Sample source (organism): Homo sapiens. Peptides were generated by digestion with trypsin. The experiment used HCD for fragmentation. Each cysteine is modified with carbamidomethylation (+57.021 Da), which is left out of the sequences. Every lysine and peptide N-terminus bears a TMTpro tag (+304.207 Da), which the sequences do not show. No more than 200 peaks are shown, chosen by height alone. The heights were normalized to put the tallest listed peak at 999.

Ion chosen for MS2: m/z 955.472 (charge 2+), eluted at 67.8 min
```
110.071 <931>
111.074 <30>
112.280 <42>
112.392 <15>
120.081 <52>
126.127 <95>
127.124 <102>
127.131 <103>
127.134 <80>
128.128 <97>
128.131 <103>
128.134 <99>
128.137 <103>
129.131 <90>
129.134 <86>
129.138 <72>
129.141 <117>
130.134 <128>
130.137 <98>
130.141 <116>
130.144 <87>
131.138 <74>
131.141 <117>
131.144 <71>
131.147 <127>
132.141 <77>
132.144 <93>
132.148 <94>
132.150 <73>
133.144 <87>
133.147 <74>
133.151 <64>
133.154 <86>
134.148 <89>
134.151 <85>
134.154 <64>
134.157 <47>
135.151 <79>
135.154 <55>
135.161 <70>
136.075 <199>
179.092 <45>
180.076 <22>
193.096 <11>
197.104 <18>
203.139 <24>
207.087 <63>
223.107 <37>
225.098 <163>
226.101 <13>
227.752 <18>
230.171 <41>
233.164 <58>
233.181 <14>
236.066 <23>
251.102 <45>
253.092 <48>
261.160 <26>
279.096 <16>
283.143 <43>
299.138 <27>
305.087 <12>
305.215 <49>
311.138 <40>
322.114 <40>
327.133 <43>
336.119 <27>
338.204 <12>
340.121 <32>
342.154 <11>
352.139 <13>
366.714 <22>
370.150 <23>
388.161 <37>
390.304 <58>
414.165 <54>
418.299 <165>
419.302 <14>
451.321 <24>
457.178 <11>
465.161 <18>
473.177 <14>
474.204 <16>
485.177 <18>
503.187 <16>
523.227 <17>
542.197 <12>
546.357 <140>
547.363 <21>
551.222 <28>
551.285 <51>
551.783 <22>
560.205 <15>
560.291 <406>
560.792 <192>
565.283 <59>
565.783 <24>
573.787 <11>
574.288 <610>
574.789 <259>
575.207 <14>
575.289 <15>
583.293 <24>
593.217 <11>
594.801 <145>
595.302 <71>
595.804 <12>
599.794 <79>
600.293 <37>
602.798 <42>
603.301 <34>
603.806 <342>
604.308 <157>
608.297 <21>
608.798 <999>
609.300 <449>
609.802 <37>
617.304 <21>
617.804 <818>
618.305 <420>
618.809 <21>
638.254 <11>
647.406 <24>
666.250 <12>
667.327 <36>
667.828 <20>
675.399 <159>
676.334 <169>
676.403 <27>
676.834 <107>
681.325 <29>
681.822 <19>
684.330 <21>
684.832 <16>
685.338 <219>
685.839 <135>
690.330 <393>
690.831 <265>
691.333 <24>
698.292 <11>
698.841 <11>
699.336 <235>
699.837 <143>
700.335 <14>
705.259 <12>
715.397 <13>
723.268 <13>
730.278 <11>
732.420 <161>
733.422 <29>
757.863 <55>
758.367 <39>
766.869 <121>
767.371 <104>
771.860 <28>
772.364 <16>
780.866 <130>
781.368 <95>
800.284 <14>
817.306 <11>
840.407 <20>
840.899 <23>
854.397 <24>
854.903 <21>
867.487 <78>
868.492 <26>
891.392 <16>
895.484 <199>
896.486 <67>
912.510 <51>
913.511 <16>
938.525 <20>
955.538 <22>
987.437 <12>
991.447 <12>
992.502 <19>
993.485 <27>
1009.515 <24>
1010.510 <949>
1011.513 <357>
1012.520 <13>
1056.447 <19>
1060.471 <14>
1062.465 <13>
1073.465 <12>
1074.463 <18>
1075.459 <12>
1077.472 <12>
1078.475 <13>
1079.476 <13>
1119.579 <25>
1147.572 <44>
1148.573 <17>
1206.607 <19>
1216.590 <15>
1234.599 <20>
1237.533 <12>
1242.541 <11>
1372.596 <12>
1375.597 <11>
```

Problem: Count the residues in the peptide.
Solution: Number of residues: 13.

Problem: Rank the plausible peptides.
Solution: LQEGYDHSYYFIA [99%]

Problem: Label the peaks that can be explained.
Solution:
- 110.071: Imm-H
- 111.074: Imm-H 13C
- 120.081: Imm-F
- 126.127: tag reporter
- 127.124: tag reporter
- 127.131: tag reporter
- 127.134: tag reporter
- 128.128: tag reporter
- 128.131: tag reporter
- 128.134: tag reporter
- 128.137: tag reporter
- 129.131: tag reporter
- 129.134: tag reporter
- 129.138: tag reporter
- 129.141: tag reporter
- 130.134: tag reporter
- 130.137: tag reporter
- 130.141: tag reporter
- 130.144: tag reporter
- 131.138: tag reporter
- 131.141: tag reporter
- 131.144: tag reporter
- 131.147: tag reporter
- 132.141: tag reporter
- 132.144: tag reporter
- 132.148: tag reporter
- 132.150: tag reporter
- 133.144: tag reporter
- 133.147: tag reporter
- 133.151: tag reporter
- 133.154: tag reporter
- 134.148: tag reporter
- 134.151: tag reporter
- 134.154: tag reporter
- 134.157: tag reporter
- 135.151: tag reporter
- 135.154: tag reporter
- 135.161: tag reporter
- 136.075: Imm-Y
- 197.104: internal-HS-CO
- 203.139: y_2+
- 207.087: internal-HS-H2O
- 223.107: internal-SY-CO
- 225.098: internal-HS
- 226.101: internal-HS 13C
- 233.164: internal-FI-CO
- 251.102: internal-SY
- 253.092: internal-DH
- 261.160: internal-FI
- 279.096: internal-YD
- 283.143: internal-YF-CO
- 299.138: internal-YY-CO
- 305.215: whole tag
- 311.138: internal-YF
- 327.133: internal-YY
- 336.119: internal-GYD
- 370.150: internal-HSY-H2O
- 388.161: internal-HSY
- 390.304: a_1+
- 414.165: internal-SYY
- 418.299: b_1+
- 419.302: b_1+ 13C
- 465.161: internal-EGYD
- 473.177: internal-GYDH
- 474.204: internal-YYF
- 503.187: internal-YDHS
- 546.357: b_2+
- 547.363: b_2+ 13C
- 551.222: internal-HSYY
- 565.283: b_7-H2O++
- 565.783: b_7-H2O++ 13C
- 574.288: b_7++
- 574.789: b_7++ 13C
- 575.289: b_7++ 13C2
- 608.798: b_8-H2O++
- 609.300: b_8-H2O++ 13C
- 609.802: b_8-H2O++ 13C2
- 617.804: b_8++
- 618.305: b_8++ 13C
- 618.809: b_8++ 13C2
- 647.406: a_3+
- 675.399: b_3+
- 676.334: y_5+
- 676.403: b_3+ 13C
- 690.330: b_9-H2O++
- 690.831: b_9-H2O++ 13C
- 691.333: b_9-H2O++ 13C2
- 699.336: b_9++
- 699.837: b_9++ 13C
- 700.335: b_9++ 13C2
- 715.397: b_4-NH3+
- 732.420: b_4+
- 733.422: b_4+ 13C
- 771.860: b_10-H2O++
- 772.364: b_10-H2O++ 13C
- 780.866: b_10++
- 781.368: b_10++ 13C
- 854.397: b_11++
- 854.903: b_11++ 13C
- 867.487: a_5+
- 868.492: a_5+ 13C
- 895.484: b_5+
- 896.486: b_5+ 13C
- 992.502: b_6-H2O+
- 993.485: b_6-NH3+
- 1010.510: b_6+
- 1011.513: b_6+ 13C
- 1012.520: b_6+ 13C2
- 1119.579: a_7+
- 1147.572: b_7+
- 1148.573: b_7+ 13C
- 1206.607: a_8+
- 1216.590: b_8-H2O+
- 1234.599: b_8+

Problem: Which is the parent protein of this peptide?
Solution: S-formylglutathione hydrolase (ESD, P10768), residues 254 to 266.

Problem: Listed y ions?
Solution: y2 and y5.